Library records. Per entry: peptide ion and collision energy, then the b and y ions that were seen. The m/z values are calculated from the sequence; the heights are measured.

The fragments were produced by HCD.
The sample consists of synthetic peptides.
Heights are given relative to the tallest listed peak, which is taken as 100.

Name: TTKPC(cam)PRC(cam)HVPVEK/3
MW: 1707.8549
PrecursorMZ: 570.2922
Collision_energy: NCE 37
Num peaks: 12
147.113 33 y1
203.103 13 b2
276.155 29 y2
472.277 100 y4
561.298 8 y9^2
569.766 24 b9^2
619.300 17 b10^2
641.313 8 y10^2
667.826 9 b11^2
689.840 89 y11^2
753.887 20 y12^2
1121.588 11 y9

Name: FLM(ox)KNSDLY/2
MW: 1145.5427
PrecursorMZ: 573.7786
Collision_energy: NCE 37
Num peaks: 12
182.081 100 y1
261.160 30 b2
295.165 13 y2
369.186 2 b6^2
408.195 19 b3
426.700 9 b7^2
536.290 4 b4
650.333 8 b5
737.365 8 b6
739.362 10 y6
852.392 30 b7
886.398 7 y7

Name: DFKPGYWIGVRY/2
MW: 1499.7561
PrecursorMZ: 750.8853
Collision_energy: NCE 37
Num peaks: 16
182.081 1 y1
263.103 1 b2
338.182 3 y2
391.198 1 b3
437.251 1 y3
488.250 2 b4
494.272 9 y4
555.790 4 y9^2
607.356 8 y5
619.838 5 y10^2
708.335 1 b6
793.436 11 y6
956.499 5 y7
1013.520 14 y8
1110.573 100 y9
1238.668 2 y10

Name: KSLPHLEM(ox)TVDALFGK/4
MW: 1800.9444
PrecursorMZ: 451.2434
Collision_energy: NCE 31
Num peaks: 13
147.113 26 y1
204.134 44 y2
282.169 5 b5^2
329.218 7 b3
351.203 68 y3
403.232 45 b7^2
464.287 23 y4
476.750 42 b8^2
527.273 10 b9^2
535.324 10 y5
563.330 7 b5
634.321 6 b11^2
650.351 100 y6

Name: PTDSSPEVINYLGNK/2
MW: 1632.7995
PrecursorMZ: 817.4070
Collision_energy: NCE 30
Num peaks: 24
147.113 8 y1
199.108 25 b2
261.156 7 y2
314.135 39 b3
318.177 23 y3
401.167 22 b4
431.261 14 y4
488.199 26 b5
573.811 14 y10^2
594.325 13 y5
617.327 3 y11^2
708.367 30 y6
714.294 4 b7
813.362 11 b8
821.452 27 y7
920.520 14 y8
926.447 6 b9
1040.490 4 b10
1049.563 7 y9
1146.615 100 y10
1233.647 17 y11
1320.679 13 y12
1435.706 21 y13
1536.754 11 y14

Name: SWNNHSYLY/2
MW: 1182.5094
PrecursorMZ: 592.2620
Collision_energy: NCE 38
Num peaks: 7
182.081 100 y1
274.119 20 b2
295.165 18 y2
388.162 7 b3
639.263 12 b5
726.295 21 b6
889.359 9 b7

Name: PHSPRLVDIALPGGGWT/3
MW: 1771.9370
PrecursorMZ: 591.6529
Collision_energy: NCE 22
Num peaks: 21
120.066 15 y1
235.119 9 b2
306.145 8 y2
322.151 1 b3
420.188 1 y4
451.746 3 b8^2
508.288 5 b9^2
543.806 35 b10^2
574.262 25 y6
600.348 66 b11^2
648.875 3 b12^2
677.385 5 b13^2
677.878 5 y13^2
705.896 14 b14^2
726.404 3 y14^2
734.407 100 b15^2
827.447 19 b16^2
902.484 1 b8
1015.568 2 b9
1086.605 7 b10
1199.690 20 b11

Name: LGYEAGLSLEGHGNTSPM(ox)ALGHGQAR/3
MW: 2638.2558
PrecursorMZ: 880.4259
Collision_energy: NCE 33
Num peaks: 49
171.113 21 b2
175.119 22 y1
246.156 10 y2
284.651 11 y5^2
313.162 8 y6^2
334.176 44 b3
369.704 4 y7^2
374.215 6 y3
405.222 8 y8^2
431.236 54 y4
463.219 22 b4
478.740 3 y9^2
527.267 63 y10^2
534.256 9 b5
568.295 34 y5
570.783 7 y11^2
591.277 14 b6
621.306 5 y12^2
625.316 100 y6
699.836 2 b14^2
704.361 6 b7
706.839 8 y14^2
738.401 38 y7
750.360 3 b15^2
775.368 22 y15^2
791.393 4 b8
803.879 32 y16^2
809.438 36 y8
868.400 24 y17^2
924.942 15 y18^2
956.473 8 y9
968.458 49 y19^2
1025.000 16 y20^2
1033.520 3 b10
1036.491 6 b21^2
1053.511 99 y21^2
1053.526 99 y10
1089.029 44 y22^2
1140.558 15 y11
1153.551 14 y23^2
1227.600 3 b12
1235.082 4 y24^2
1241.606 8 y12
1263.593 9 y25^2
1355.648 6 y13
1398.665 3 b14
1412.670 16 y14
1499.713 3 b15
1586.745 4 b16